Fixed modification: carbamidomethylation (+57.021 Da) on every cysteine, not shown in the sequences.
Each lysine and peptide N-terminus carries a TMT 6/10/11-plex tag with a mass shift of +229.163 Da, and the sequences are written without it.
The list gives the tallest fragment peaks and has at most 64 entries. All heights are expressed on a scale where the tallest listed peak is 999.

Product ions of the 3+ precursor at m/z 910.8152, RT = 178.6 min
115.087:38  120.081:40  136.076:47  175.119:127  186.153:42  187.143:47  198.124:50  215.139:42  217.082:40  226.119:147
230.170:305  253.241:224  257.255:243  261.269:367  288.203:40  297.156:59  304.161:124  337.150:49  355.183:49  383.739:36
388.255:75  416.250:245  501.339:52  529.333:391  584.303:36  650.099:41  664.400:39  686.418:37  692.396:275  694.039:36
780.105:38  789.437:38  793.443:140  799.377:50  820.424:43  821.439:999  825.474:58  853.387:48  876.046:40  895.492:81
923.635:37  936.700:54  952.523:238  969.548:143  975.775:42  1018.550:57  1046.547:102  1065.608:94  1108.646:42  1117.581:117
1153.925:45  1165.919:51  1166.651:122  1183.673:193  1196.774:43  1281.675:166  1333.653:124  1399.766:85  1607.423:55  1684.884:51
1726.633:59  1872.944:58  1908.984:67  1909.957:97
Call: WLYEPQATDVDTLGPLIREER, very strong, 99%
Observed mass: 2729.424 Da; Residues whose order the peaks leave open: P5-Q6, T8-D9, V10-D11, T12-L13, G14-E19
Fragment annotation:
115.087:38(?)  120.081:40(?)  136.076:47(imm. Y)  175.119:127(y1)  186.153:42(?)  187.143:47(internal TL-CO)  198.124:50(internal PQ-CO)  215.139:42(internal TL)  217.082:40(internal TD)  226.119:147(internal PQ)
230.170:305(tag ion)  253.241:224(?)  257.255:243(?)  261.269:367(?)  288.203:40(?)  297.156:59(internal PQA)  304.161:124(y2)  337.150:49(?)  355.183:49(?)  383.739:36(?)
388.255:75(a1)  416.250:245(b1)  501.339:52(a2)  529.333:391(b2)  584.303:36(?)  650.099:41(?)  664.400:39(a3)  686.418:37(?)  692.396:275(b3)  694.039:36(?)
780.105:38(?)  789.437:38(?)  793.443:140(a4)  799.377:50(?)  820.424:43(?)  821.439:999(b4)  825.474:58(?)  853.387:48(?)  876.046:40(?)  895.492:81(y7-NH3)
923.635:37(?)  936.700:54(?)  952.523:238(y8-NH3)  969.548:143(y8)  975.775:42(?)  1018.550:57(a6)  1046.547:102(b6)  1065.608:94(y9-NH3)  1108.646:42(?)  1117.581:117(b7)
1153.925:45(?)  1165.919:51(?)  1166.651:122(y10-NH3)  1183.673:193(y10)  1196.774:43(?)  1281.675:166(y11-NH3)  1333.653:124(b9)  1399.766:85(?)  1607.423:55(?)  1684.884:51(y15)
1726.633:59(?)  1872.944:58(?)  1908.984:67(?)  1909.957:97(?)

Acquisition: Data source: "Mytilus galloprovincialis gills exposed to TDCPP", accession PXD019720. Sample origin: Mytilus galloprovincialis. Sample conditions: run type: fraction series; material: gills; mixed conditions: control, solvent control (acetone) and TDCPP 10 µg/L at 7 and 28 days; extract: high pH reversed-phase peptide fraction; fraction: fraction 4. Proteins were proteolysed with trypsin. Instrument of acquisition: LTQ Orbitrap Elite.